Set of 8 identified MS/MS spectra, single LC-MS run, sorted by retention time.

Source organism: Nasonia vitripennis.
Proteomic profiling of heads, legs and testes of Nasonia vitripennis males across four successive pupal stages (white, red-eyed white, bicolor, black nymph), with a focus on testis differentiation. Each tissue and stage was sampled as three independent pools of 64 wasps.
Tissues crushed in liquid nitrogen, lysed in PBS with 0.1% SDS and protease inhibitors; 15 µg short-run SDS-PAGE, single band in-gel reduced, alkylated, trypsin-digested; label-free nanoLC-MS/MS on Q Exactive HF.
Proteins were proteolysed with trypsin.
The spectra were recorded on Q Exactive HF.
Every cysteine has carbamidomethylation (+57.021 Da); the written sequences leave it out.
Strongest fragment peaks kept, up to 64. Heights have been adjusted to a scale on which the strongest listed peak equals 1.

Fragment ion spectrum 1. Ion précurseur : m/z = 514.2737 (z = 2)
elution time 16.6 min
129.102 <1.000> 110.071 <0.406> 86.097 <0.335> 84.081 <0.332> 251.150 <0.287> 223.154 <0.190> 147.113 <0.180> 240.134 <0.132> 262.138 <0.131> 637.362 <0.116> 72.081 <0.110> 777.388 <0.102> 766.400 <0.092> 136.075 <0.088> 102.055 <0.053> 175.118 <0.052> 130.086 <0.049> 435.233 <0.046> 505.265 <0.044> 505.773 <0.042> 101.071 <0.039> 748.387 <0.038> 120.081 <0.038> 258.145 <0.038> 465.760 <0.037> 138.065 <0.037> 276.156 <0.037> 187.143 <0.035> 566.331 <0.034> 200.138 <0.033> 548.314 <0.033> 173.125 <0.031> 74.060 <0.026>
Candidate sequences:
1. HLTTIAEKD (prob. 99%)
Calculated mass: 1026.5346 Da
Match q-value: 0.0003
Order taken from the database: H1-L2, T3-I5, K8-D9
Fragment ions: 74.06 [Imm-T] | 84.08 [Imm-K-17] | 86.10 [Imm-L/I] | 102.06 [Imm-E] | 110.07 [Imm-H] | 223.15 [a2] | 240.13 [EK-18 internal] | 251.15 [b2] | 258.15 [EK internal] | 262.14 [y2] | 435.23 [b4-18] | 505.27 [precursor-18^2] | 548.31 [b5-18] | 566.33 [b5] | 637.36 [b6] | 748.39 [b7-18] | 766.40 [b7] | 777.39 [y7]

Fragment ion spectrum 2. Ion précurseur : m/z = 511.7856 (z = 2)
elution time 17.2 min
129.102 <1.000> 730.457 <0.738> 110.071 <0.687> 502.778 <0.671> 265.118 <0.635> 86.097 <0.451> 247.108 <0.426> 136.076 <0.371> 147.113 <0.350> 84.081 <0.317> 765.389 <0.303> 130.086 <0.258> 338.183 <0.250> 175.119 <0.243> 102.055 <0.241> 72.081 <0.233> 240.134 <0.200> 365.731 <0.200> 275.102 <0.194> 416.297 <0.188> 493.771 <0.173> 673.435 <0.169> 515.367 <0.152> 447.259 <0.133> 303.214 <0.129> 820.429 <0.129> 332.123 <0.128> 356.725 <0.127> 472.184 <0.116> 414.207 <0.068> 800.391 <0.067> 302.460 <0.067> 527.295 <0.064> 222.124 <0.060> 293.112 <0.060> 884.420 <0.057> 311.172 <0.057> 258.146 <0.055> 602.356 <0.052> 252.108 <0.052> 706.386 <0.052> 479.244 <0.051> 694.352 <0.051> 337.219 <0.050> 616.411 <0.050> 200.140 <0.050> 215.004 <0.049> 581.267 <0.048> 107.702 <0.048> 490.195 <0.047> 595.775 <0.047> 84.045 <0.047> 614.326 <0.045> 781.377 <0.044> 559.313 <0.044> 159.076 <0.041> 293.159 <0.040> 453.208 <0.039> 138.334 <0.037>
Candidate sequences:
1. EYGGTVIRK (prob. 99%)
Calculated mass: 1021.5556 Da
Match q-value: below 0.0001
Order taken from the database: none
Fragment ions: 72.08 [Imm-V] | 84.05 [Imm-E-18] | 84.08 [Imm-K-17] | 86.10 [Imm-L/I] | 102.06 [a1] | 129.10 [y1-18] | 130.09 [y1-17] | 136.08 [Imm-Y] | 147.11 [y1] | 159.08 [GT internal] | 240.13 [GTV-18 internal] | 258.15 [GTV internal] | 265.12 [a2] | 275.10 [b2-18] | 293.11 [b2] | 303.21 [y2] | 332.12 [b3-18] | 337.22 [y6^2] | 356.73 [y7-18^2] | 365.73 [y7^2] | 416.30 [y3] | 447.26 [y8^2] | 490.20 [b5-18] | 502.78 [precursor-18^2] | 515.37 [y4] | 616.41 [y5] | 673.44 [y6] | 730.46 [y7]

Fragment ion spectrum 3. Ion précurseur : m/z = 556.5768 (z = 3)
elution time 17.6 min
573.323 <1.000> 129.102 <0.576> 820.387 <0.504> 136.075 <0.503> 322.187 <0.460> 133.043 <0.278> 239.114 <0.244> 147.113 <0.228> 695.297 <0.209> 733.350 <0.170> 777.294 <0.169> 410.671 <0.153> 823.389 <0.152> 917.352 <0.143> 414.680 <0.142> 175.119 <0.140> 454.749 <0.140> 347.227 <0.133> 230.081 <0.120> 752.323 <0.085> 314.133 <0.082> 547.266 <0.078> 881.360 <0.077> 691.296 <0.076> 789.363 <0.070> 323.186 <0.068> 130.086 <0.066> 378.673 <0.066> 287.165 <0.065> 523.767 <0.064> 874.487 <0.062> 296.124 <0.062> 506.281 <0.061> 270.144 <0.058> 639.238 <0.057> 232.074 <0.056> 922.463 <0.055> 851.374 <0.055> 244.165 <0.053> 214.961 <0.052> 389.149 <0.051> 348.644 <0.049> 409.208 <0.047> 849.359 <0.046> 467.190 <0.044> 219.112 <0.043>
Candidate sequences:
1. YM(ox)THGNGASCPESLK (prob. 90%)
Calculated mass: 1666.7079 Da
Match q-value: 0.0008
Order taken from the database: Y1-G7, P11-E12, S13-L14
Fragment ions: 129.10 [y1-18] | 130.09 [y1-17] | 133.04 [Imm-C(cam)] | 136.08 [Imm-Y] | 147.11 [y1] | 239.11 [TH internal] | 287.17 [y5^2] | 296.12 [PES-18 internal] | 314.13 [PES internal] | 347.23 [y3] | 389.15 [b7^2] | 573.32 [y5] | 733.35 [y6] | 777.29 [b7] | 820.39 [y7] | 917.35 [b9-18]
Apparently also in the isolation window: STVKEEDFR [z=2] - 175.12 [y1] | 322.19 [y2] | 695.30 [y5] | 789.36 [b7] | 823.39 [y6] | 922.46 [y7]

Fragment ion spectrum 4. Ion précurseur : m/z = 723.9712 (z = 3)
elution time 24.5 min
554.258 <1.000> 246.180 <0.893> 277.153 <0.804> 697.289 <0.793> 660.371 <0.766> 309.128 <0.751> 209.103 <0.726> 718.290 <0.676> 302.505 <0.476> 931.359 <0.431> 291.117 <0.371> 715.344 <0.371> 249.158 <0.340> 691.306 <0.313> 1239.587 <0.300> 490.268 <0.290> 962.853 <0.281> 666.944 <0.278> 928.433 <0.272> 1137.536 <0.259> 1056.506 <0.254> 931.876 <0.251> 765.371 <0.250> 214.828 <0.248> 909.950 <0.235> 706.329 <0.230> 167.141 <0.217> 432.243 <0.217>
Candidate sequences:
1. GNHESATM(ox)NHM(ox)YGFEGEVK (prob. 90%)
Calculated mass: 2168.8892 Da
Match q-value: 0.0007
Order taken from the database: G1-N2, E4-T7, M8-M11, G13-E15, G16-E17, V18-K19
Fragment ions: 246.18 [y2] | 291.12 [b3-18] | 309.13 [b3] | 432.24 [y4] | 666.94 [y17^3] | 697.29 [b7] | 718.29 [precursor-17^3] | 765.37 [y7] | 928.43 [y8] | 962.85 [b17^2]

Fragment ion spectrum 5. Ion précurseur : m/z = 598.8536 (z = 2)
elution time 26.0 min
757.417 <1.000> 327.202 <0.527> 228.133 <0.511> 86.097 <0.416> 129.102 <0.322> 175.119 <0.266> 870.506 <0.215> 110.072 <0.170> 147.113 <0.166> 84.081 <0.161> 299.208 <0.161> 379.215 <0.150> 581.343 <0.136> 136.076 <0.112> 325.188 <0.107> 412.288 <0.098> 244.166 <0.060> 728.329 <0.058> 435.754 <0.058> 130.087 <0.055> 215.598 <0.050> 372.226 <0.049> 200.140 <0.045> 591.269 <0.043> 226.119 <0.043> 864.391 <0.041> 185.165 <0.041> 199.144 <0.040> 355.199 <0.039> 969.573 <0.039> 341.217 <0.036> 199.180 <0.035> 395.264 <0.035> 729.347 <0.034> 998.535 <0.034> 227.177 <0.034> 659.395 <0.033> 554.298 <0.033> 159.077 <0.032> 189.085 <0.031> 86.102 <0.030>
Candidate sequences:
1. GGIVIPEKAQGK (prob. 90%)
Calculated mass: 1195.6925 Da
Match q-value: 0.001
Order taken from the database: G1-I3, P6-G11
Fragment ions: 84.08 [Imm-K-17] | 86.10 [Imm-L/I] | 129.10 [y1-18] | 130.09 [y1-17] | 147.11 [y1] | 200.14 [a3] | 228.13 [b3] | 299.21 [a4] | 327.20 [b4] | 355.20 [PEK internal] | 379.22 [y7^2] | 435.75 [y8^2] | 757.42 [y7] | 870.51 [y8] | 969.57 [y9]

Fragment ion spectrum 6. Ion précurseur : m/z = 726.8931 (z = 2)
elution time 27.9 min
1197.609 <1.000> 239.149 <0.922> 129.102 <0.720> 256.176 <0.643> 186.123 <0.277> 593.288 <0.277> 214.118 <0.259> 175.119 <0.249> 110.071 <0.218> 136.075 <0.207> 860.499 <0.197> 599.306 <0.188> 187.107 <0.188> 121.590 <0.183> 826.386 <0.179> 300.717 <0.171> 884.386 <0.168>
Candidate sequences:
1. VRPPPVVDETSTR (prob. 90%)
Calculated mass: 1451.7732 Da
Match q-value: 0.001
Order taken from the database: V1-R2, P3-D8, E9-T12
Fragment ions: 175.12 [y1] | 239.15 [b2-17] | 256.18 [b2] | 593.29 [y5] | 599.31 [y11^2] | 860.50 [b8] | 1197.61 [y11]

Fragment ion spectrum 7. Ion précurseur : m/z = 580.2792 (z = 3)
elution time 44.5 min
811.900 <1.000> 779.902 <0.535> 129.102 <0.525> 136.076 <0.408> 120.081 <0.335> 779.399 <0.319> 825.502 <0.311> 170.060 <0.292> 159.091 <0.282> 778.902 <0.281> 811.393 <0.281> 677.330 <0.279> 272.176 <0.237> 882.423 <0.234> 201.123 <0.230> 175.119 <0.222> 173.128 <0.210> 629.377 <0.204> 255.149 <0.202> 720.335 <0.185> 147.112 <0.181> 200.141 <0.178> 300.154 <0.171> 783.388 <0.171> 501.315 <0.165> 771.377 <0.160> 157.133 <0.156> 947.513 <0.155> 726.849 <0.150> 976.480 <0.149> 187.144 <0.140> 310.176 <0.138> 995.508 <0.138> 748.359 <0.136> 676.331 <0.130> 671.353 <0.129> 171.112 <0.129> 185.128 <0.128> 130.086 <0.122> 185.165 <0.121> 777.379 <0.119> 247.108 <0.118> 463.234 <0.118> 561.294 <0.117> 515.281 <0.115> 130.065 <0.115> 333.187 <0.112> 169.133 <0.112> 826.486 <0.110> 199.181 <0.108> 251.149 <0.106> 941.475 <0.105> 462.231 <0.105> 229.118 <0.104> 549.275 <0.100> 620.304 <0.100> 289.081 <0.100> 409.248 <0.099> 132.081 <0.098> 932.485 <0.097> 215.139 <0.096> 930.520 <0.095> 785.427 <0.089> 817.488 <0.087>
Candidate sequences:
1. WLDNNTLAEKDEYK (prob. 90%)
Calculated mass: 1737.8210 Da
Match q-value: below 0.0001
Order taken from the database: W1-L2, D3-T6, E9-E12
Fragment ions: 129.10 [y1-18] | 130.09 [y1-17] | 136.08 [Imm-Y] | 147.11 [y1] | 159.09 [Imm-W] | 272.18 [a2] | 310.18 [y2] | 720.34 [y12^2] | 811.39 [y6] | 882.42 [y7] | 995.51 [y8]
Apparently also in the isolation window: LADIQAICEK [z=2] - 185.13 [b2] | 300.15 [b3] | 549.28 [y4] | 620.30 [y5] | 976.48 [y8]

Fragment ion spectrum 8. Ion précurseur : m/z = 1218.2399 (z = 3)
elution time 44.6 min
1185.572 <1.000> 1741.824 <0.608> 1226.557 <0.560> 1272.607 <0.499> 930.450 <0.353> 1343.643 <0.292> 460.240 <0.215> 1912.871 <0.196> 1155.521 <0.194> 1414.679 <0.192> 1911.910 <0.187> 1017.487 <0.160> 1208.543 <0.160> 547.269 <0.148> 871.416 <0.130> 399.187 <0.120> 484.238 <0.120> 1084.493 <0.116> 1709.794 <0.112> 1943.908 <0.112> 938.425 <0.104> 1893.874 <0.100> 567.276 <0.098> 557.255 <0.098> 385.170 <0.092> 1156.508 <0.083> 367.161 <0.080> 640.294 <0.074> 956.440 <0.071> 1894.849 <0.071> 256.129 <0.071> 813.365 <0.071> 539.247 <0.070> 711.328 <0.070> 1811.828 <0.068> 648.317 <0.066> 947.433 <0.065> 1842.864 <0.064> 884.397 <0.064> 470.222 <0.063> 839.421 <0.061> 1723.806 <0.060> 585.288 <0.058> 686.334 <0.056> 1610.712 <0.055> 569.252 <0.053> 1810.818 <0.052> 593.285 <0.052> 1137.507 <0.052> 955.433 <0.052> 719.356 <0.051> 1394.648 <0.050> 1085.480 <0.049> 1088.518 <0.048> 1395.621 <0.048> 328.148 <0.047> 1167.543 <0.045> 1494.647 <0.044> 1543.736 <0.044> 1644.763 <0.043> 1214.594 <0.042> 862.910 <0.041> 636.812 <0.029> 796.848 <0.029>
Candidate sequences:
1. EEEKPAEAAEAAPASEVTTPTEAASPASPNATSPDTK (prob. 99%)
Calculated mass: 3651.6912 Da
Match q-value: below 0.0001
Order taken from the database: E1-E7, P13-A14, S15-E16, P29-N30, P34-K37
Fragment ions: 256.13 [PAS internal] | 328.15 [PTE internal] | 385.17 [PASE internal] | 399.19 [PTEA internal] | 460.24 [y4] | 470.22 [PTEAA internal] | 484.24 [EEKP internal] | 547.27 [y5] | 557.26 [PTEAAS internal] | 569.25 [b11-18^2] | 585.29 [PASEVT internal] | 593.29 [y12^2] | 636.81 [y13^2] | 648.32 [y6] | 719.36 [y7] | 796.85 [b16-18^2] | 813.37 [b7] | 862.91 [y18-17^2] | 871.42 [y18^2] | 884.40 [b8] | 930.45 [y9] | 938.43 [b9-17] | 947.43 [b19-18^2] | 955.43 [b9] | 956.44 [b19^2] | 1017.49 [y10] | 1084.49 [b10] | 1088.52 [y11] | 1137.51 [b11-18] | 1155.52 [b11] | 1167.54 [y12-18] | 1185.57 [y12] | 1208.54 [b12-18] | 1226.56 [b12] | 1272.61 [y13] | 1343.64 [y14] | 1394.65 [b14] | 1414.68 [y15] | 1543.74 [y16] | 1610.71 [b16] | 1644.76 [y17] | 1709.79 [b17] | 1723.81 [y18-18] | 1741.82 [y18] | 1810.82 [b18] | 1811.83 [b18 iso1] | 1842.86 [y19] | 1893.87 [b19-18] | 1894.85 [b19-17] | 1911.91 [b19] | 1943.91 [y20]